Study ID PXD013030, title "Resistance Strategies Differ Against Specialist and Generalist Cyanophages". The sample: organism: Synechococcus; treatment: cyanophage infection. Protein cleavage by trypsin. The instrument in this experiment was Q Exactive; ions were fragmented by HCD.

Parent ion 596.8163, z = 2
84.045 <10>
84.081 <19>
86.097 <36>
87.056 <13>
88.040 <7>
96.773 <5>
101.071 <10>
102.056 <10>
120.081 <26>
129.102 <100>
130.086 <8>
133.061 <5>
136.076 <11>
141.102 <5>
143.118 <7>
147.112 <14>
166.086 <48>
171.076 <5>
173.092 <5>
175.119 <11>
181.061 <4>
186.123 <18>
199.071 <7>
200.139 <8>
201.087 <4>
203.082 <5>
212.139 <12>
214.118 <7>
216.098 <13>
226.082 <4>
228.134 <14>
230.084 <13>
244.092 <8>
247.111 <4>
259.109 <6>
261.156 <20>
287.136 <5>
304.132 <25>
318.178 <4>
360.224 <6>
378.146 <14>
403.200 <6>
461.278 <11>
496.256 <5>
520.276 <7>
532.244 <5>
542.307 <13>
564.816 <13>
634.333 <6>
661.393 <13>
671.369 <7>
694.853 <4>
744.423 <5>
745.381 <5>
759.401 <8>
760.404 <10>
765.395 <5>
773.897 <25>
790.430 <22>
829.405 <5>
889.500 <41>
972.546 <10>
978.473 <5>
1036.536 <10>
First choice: [+57.0215]-VM[+15.9949]VESITVGGK (fairly confident)
Mods: carbamidomethylation on the N-terminus and oxidation on M2
Elemental formula: C50H89N13O18S
Mass error: +0.9 ppm
Explained intensity: 48%
Backbone bonds with an ion: 7 of 10
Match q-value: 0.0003
Order not fixed by the main ion series: S5-T7
Fragment assignments:
147.112: y1 +K
261.156: y3 +GG
360.224: y4 +V
661.393: y7 +SIT
790.430: y8 +E
889.500: y9 +V
1036.536: y10 +M[+15.9949]
304.132: b2 +[+57.0215]-VM[+15.9949]
403.200: b3 +V
532.244: b4 +E
130.086: y1-NH3
186.123: y2-H2O
129.102: a1
564.816: precursor-CH4SO++
214.118: internal VGG
84.045: immonium E-H2O
84.081: immonium K-NH3
86.097: immonium L/I
102.056: immonium E